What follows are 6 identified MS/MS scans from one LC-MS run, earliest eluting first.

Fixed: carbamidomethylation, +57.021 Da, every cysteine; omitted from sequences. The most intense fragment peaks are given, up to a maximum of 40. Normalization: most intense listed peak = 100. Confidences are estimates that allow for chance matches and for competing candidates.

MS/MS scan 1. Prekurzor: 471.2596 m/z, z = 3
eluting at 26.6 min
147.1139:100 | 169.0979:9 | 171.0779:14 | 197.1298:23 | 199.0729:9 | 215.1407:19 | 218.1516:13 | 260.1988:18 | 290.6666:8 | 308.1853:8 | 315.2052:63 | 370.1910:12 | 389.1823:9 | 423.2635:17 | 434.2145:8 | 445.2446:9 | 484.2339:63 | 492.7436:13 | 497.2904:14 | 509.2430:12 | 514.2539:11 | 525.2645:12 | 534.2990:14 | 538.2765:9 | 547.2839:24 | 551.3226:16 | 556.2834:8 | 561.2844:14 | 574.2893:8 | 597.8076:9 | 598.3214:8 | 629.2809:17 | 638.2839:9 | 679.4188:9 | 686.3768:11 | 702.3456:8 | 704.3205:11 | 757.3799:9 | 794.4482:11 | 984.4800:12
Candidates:
- RKPDTQEEIPAK 99%
Share of listed intensity explained: 47% | Species: Bombyx mori | Precursor neutral mass: 1410.757 Da
Peak identities:
ion	m/z
y1	147.1139
y3	315.2052
b8-NH3 2+	484.2339
b4	497.2904
y2	218.1516
b8 2+	492.7436
b8	984.4800
y6	686.3768
b10 2+	597.8076
internal PA	169.0979
b5-H2O 2+	290.6666

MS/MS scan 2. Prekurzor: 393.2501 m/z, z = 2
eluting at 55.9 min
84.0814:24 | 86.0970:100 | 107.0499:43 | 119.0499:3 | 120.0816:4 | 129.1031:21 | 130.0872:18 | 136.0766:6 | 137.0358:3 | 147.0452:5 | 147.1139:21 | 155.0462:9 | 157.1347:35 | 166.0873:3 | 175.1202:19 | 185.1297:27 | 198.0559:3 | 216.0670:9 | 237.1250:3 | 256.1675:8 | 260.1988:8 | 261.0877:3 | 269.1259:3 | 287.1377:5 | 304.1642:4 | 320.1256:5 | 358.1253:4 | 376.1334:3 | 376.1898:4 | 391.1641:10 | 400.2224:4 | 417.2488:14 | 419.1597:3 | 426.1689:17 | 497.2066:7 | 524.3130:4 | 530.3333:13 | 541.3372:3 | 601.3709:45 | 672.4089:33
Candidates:
- LAALIER 90%
- LAAILER 5%
These differ only by I and L, which have the same mass.
Share of listed intensity explained: 55% | Precursor neutral mass: 784.486 Da
Peak identities (top candidate):
ion	m/z
L/I immonium	86.0970
y5	601.3709
a2	157.1347
y6	672.4089
b2	185.1297
y1	175.1202
y3	417.2488
y4	530.3333
b3	256.1675
y2-NH3	287.1377
y2	304.1642
y3-NH3	400.2224

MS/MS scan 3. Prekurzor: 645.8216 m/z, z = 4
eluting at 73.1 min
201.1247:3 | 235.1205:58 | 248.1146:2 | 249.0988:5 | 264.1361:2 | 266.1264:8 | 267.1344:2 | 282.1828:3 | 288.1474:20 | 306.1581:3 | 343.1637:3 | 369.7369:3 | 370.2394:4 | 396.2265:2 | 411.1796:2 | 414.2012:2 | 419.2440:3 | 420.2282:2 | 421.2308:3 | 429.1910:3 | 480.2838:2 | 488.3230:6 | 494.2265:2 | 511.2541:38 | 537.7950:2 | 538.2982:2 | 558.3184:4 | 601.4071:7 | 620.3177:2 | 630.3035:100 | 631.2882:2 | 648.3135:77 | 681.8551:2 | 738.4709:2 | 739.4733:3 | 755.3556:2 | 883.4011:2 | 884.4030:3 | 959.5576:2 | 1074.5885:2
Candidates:
- HQYPVEEHTVATDDGYHLTVLR 90%
Share of listed intensity explained: 10% | Species: Bombyx mori | Precursor neutral mass: 2579.257 Da
Peak identities:
ion	m/z
b2	266.1264
y5	601.4071
y4	488.3230
b2-NH3	249.0988
b3	429.1910
y6 2+	369.7369
y6	738.4709
b3-H2O	411.1796
b7	883.4011
b2-H2O	248.1146

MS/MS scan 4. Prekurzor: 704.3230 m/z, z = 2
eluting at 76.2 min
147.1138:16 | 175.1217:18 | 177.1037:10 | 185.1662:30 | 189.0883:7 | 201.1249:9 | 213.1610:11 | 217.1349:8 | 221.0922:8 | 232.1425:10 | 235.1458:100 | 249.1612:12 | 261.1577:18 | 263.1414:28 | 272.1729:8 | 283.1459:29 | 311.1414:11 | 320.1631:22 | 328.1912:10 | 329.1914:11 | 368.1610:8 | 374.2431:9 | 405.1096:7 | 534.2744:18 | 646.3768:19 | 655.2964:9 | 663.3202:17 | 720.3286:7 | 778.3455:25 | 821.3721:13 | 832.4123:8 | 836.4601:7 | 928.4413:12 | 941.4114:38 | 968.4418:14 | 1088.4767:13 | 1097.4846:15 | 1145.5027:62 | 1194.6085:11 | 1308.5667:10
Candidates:
- VYGFYDECLNK 99%
Share of listed intensity explained: 63% | Species: Bombyx mori | Precursor neutral mass: 1406.631 Da
Peak identities:
ion	m/z
a2	235.1458
y9	1145.5027
y7	941.4114
internal FY-CO	283.1459
b2	263.1414
y6	778.3455
b3	320.1631
y4	534.2744
y2	261.1577
y5	663.3202
y1	147.1138
y8	1088.4767
internal FY	311.1414
y10	1308.5667
y3	374.2431
internal YG	221.0922
internal YGF	368.1610
internal DEC	405.1096

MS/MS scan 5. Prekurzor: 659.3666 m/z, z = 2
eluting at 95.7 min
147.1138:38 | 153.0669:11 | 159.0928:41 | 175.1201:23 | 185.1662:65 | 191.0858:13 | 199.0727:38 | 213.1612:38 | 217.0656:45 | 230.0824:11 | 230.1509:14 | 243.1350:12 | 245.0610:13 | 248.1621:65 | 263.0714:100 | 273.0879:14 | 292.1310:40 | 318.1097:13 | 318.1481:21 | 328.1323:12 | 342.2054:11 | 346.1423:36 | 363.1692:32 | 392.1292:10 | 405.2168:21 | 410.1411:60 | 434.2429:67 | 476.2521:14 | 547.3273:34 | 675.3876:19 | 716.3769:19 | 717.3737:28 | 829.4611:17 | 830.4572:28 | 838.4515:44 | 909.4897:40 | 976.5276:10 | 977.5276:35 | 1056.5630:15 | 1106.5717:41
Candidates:
- VLEFLNNDVVR 99%
Share of listed intensity explained: 17% | Species: Bombyx mori | Precursor neutral mass: 1316.719 Da
Peak identities:
ion	m/z
a2	185.1662
b2	213.1612
b7	830.4572
y1	175.1201
y6	716.3769
y7	829.4611
b3	342.2054
y8	976.5276

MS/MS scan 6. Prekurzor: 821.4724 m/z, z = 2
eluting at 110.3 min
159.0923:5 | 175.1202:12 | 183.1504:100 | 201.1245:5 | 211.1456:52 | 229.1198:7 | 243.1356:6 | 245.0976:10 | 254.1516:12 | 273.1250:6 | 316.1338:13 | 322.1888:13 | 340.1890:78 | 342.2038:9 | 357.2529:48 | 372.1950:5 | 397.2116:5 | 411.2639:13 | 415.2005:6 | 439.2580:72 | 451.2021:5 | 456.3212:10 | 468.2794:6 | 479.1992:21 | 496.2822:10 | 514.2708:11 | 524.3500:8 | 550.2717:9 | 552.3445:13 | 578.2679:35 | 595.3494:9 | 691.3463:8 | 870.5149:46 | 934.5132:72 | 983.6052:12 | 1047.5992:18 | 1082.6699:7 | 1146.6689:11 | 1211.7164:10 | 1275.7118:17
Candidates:
- GVPIEVIPM[Oxidation]AYVPIK 99%
Share of listed intensity explained: 64% | Species: Bombyx mori | Precursor neutral mass: 1640.930 Da
Peak identities:
ion	m/z
internal PIE	340.1890
y8	934.5132
internal VPIE	439.2580
y3	357.2529
y8-CH4SO	870.5149
internal PM[Oxidation]AYV	578.2679
internal PM[Oxidation]AY	479.1992
y9	1047.5992
y11	1275.7118
internal PIEVI	552.3445
internal PM[Oxidation]A	316.1338
b3	254.1516
y9-CH4SO	983.6052
y10	1146.6689
b5	496.2822
y11-CH4SO	1211.7164
y4	456.3212
b6	595.3494
internal IEV	342.2038
y10-CH4SO	1082.6699

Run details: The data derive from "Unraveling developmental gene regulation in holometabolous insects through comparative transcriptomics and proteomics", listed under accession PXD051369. Derived from Bombyx mori. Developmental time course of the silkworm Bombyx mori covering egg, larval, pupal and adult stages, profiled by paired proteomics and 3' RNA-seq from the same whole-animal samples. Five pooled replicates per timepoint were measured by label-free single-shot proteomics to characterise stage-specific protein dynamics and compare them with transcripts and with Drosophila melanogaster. Recorded for this sample: material: whole animal; time: egg, freshly laid (white); stage: egg. Proteolysis was carried out with trypsin. Instrument = Orbitrap Exploris 480; fragmentation = HCD.